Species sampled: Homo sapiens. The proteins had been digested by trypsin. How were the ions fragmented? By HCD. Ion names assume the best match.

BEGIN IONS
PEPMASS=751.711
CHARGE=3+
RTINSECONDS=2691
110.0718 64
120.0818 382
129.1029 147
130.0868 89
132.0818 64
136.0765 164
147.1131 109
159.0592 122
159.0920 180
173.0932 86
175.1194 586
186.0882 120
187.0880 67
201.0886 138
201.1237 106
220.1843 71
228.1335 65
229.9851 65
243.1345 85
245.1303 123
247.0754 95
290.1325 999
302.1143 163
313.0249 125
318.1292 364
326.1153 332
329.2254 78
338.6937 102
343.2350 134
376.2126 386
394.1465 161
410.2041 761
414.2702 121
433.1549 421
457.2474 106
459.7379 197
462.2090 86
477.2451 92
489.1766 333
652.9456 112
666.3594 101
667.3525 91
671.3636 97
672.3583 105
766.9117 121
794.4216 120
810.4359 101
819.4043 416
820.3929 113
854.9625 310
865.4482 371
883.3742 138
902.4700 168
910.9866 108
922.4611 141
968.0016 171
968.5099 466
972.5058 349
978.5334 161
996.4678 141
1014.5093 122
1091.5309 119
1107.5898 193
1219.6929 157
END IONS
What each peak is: 147.1131 (y1 +K); 343.2350 (y3 +PV); 414.2702 (y4 +A); 666.3594 (y6 +HD); 794.4216 (y7 +Q); 865.4482 (y8 +A); 978.5334 (y9 +I); 1219.6929 (y11 +IQ); 766.9117 (y14²⁺ +NQA); 810.4359 (y15²⁺ +S); 968.0016 (y18²⁺ +DLS); 318.1292 (b2 +MW); 433.1549 (b3 +D); 129.1029 (y1-H2O); 130.0868 (y1-NH3); 290.1325 (a2); 110.0718 (H immonium); 159.0920 (W immonium); 968.5099 (y18²⁺ 13C)
Proposed peptide: MWDLSSNQAIQIAQHDAPVK picked at isotope +1
Match confidence: 90%
Elemental formula: C98H154N28O31S
Explained intensity: 36%
Backbone bonds with an ion: 12 of 19
Organism: Homo sapiens